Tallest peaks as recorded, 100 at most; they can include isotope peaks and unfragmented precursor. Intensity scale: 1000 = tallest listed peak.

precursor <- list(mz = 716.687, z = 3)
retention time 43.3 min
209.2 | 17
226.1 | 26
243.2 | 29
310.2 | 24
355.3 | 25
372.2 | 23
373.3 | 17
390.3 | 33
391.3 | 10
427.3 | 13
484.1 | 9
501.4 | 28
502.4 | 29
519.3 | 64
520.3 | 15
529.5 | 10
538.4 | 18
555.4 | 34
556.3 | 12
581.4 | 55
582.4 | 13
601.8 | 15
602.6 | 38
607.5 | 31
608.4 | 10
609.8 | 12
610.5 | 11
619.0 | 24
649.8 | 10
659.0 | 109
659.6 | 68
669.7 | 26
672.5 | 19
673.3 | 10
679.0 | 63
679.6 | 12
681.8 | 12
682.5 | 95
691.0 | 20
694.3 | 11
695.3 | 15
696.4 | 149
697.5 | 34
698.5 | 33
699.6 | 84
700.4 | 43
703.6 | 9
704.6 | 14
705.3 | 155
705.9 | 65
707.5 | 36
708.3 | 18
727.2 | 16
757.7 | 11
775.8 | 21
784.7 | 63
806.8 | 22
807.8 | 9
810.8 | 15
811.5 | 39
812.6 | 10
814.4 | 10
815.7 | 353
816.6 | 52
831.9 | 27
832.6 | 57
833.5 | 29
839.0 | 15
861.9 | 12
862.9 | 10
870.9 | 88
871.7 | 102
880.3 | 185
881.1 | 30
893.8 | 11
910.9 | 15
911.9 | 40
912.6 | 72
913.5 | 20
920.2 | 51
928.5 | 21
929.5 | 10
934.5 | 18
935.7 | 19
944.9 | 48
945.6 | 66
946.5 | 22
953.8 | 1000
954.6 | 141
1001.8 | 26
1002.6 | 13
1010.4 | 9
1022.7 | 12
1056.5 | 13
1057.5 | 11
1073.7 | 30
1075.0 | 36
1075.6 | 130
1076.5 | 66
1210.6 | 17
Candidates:
- NKFEPSELKYTDDATVYK - confident
Calculated mass: 2147.0423 Da; Share of listed intensity explained: 61%; Bond coverage: 12 of 17; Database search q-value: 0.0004; Measured neutral mass: 2147.039 Da; Residues whose order the peaks leave open: N1-K2, P5-E7, A14-V16
Annotated peaks: 226.1 -> b2-17, 243.2 -> b2, 310.2 -> y2, 390.3 -> b3, 501.4 -> b4-18, 502.4 -> b4-17, 519.3 -> b4, 520.3 -> b4 13C, 581.4 -> y5, 582.4 -> y5 13C, 602.6 -> y10^2, 619.0 -> b10^2, 659.0 -> y11^2, 669.7 -> b11^2, 696.4 -> y6, 697.5 -> y6 13C, 784.7 -> b13^2, 811.5 -> y7, 812.6 -> y7 13C, 815.7 -> y14^2, 832.6 -> b7, 833.5 -> b7 13C, 880.3 -> y15^2, 912.6 -> y8, 913.5 -> y8 13C, 920.2 -> b16^2, 928.5 -> b8-17, 929.5 -> b8-17 13C, 945.6 -> b8, 946.5 -> b8 13C, 953.8 -> y16^2, 1001.8 -> b17^2, 1073.7 -> b9, 1075.6 -> y9, 1076.5 -> y9 13C

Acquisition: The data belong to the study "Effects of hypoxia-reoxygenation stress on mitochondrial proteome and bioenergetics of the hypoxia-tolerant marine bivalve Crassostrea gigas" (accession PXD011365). The sample material stems from Magallana gigas. The sample: material: gill mitochondria. The protease here was trypsin. Note that fragmentation was by CID. Fragment m/z values are accurate only to about 0.5.